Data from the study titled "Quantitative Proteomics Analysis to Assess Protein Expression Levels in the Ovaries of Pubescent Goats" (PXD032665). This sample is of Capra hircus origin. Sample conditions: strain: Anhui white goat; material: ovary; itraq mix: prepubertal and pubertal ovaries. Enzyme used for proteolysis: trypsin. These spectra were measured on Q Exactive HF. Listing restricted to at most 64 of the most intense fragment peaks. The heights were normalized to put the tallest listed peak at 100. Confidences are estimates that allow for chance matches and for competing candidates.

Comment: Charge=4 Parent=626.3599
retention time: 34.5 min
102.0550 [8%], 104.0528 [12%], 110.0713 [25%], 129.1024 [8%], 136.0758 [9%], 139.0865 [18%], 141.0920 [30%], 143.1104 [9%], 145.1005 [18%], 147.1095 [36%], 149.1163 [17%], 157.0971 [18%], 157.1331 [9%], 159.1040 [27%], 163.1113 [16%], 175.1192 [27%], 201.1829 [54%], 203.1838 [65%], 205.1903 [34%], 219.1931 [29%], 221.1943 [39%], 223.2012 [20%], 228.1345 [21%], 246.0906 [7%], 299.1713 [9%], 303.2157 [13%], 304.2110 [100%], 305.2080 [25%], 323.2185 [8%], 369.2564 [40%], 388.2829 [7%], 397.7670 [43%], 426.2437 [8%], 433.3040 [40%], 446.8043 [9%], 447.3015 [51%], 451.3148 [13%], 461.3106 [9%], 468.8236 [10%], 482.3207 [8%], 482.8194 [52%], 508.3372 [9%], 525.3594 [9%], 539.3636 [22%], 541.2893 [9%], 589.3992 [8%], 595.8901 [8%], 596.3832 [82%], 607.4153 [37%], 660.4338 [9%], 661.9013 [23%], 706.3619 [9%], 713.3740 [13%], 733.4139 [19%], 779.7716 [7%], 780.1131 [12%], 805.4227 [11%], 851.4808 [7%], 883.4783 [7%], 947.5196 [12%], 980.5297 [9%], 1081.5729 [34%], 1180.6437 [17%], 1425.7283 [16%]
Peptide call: (itraq8)-K(itraq8)GVAINMVTEEDK(itraq8)R
Confidence in the match: very likely, 90%
Other contenders: none
PTMs: an iTRAQ 8-plex tag on the N-terminus, an iTRAQ 8-plex tag on K1 and an iTRAQ 8-plex tag on K13 | Molecular formula: C87[13C]21H188N29[15N]3O32S | Calculated monoisotopic mass: 2501.4404 Da | Share of listed intensity explained: 51% | Bond coverage: 12 of 13 | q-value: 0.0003 | Order not shown by the fragments: E11-D12
Peak identities: 102.0550 Imm-E | 104.0528 Imm-M | 129.1024 internal GV-CO | 157.0971 internal GV | 175.1192 y1 | 228.1345 internal IN | 246.0906 internal NM | 299.1713 internal AIN | 304.2110 y2++ | 305.2080 intact tag | 369.2564 b1++ | 397.7670 b2++ | 426.2437 y4++ | 447.3015 b3++ | 482.8194 b4++ | 539.3636 b5++ | 541.2893 y6++ | 596.3832 b6++ | 607.4153 y2 | 661.9013 b7++ | 713.3740 y9++ | 805.4227 y11++ | 851.4808 y4 | 883.4783 y13++ | 980.5297 y5 | 1081.5729 y6 | 1180.6437 y7 | 1425.7283 y9